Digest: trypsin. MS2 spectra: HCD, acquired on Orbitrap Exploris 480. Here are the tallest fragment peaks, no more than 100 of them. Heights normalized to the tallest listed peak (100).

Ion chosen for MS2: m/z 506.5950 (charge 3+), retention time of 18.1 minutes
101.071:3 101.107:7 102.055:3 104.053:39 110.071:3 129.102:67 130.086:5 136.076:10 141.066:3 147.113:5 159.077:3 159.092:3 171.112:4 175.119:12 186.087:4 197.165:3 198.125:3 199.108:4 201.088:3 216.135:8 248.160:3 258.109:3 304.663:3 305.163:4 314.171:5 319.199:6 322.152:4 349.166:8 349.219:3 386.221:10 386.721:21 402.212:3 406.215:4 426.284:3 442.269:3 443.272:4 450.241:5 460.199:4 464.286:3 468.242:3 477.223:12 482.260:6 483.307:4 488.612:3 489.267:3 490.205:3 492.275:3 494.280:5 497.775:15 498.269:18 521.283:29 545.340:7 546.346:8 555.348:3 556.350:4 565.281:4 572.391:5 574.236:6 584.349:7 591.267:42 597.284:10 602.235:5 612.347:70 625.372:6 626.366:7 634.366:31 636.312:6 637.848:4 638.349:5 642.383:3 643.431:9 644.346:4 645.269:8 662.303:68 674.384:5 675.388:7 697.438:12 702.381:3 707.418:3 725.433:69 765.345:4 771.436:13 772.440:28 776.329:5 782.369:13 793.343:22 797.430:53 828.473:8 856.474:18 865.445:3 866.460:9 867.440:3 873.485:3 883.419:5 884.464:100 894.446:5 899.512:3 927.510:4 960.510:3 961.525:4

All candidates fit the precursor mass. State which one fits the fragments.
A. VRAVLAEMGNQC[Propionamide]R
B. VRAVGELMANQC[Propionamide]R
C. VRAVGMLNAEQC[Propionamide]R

B, that is, VRAVGELMANQC[Propionamide]R. The number of matched b and y ions is 8 for A, 13 for B and 6 for C.

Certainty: 90%
Interpreted peaks:
mz,ion
101.071,immonium Q
102.055,immonium E
104.053,immonium M
175.119,y1
349.166,y2
426.284,b4
460.199,y3-NH3
477.223,y3
483.307,b5
521.283,b10 2+
574.236,y4-NH3
584.349,a6
591.267,y4
612.347,b6
645.269,y5-NH3
662.303,y5
697.438,a7
707.418,b7-H2O
725.433,b7
776.329,y6-NH3
793.343,y6
828.473,a8
856.474,b8
899.512,a9
927.510,b9